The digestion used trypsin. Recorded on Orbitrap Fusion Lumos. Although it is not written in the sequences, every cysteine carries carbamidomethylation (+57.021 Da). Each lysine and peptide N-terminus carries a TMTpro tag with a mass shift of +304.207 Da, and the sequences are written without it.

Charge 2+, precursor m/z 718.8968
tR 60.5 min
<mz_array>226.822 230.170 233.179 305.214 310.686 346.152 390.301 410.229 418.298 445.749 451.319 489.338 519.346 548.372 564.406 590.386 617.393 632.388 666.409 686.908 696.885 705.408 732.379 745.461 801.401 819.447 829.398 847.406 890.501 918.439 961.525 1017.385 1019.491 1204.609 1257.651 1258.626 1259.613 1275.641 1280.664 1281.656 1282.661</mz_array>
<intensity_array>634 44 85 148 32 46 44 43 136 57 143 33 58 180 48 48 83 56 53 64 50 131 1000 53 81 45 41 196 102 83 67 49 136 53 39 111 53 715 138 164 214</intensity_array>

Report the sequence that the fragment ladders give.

The precursor's neutral mass is 1435.779 Da, given m/z 718.8968 and charge 2+.

y series, C-terminal end first, starting from the mass of water plus a proton (19.018):
y ion 732.379: +713.361 = residues not identified by this step
y ion 847.406: +115.027 = a gap consistent with D
y ion 918.439: +71.033 = A
y ion 1019.491: +101.052 = T
Step from the final y ion to the whole peptide (MH+): 417.30 = L/I with the terminal +304.21

b series from the N-terminal end, starting value H+ (1.007):
b1 418.298: +417.291 = L/I with the terminal +304.21
b2 519.346: +101.048 = T
b3 590.386: +71.040 = A
b4 705.408: +115.022 = a gap consistent with D
b ion 819.447: +114.039 = a gap consistent with N, or G + G
b ion 890.501: +71.054 = A
b ion 961.525: +71.024 = A
From the last b ion up to MH+ less water: 457.25 = residues not identified by this step

Reading, N- to C-terminus: LTA<115.022><114.039>AA<457.25> (unresolved stretches are given as masses). L = Leu or Ile.

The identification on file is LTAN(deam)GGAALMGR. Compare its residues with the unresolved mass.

115.022: N(deam), 115.027 by calculation
114.039: GG, 114.043 by calculation
457.25: LMGR, 457.247 by calculation
Its calculated mass is 1435.778 Da, and the precursor gives 1435.779.

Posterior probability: 99%
Ions assigned: 305.214 (whole tag) | 346.152 (y3-17) | 390.301 (a1) | 418.298 (b1) | 519.346 (b2) | 590.386 (b3) | 705.408 (b4) | 732.379 (y8) | 819.447 (b6) | 847.406 (y9) | 890.501 (b7) | 918.439 (y10) | 961.525 (b8) | 1019.491 (y11)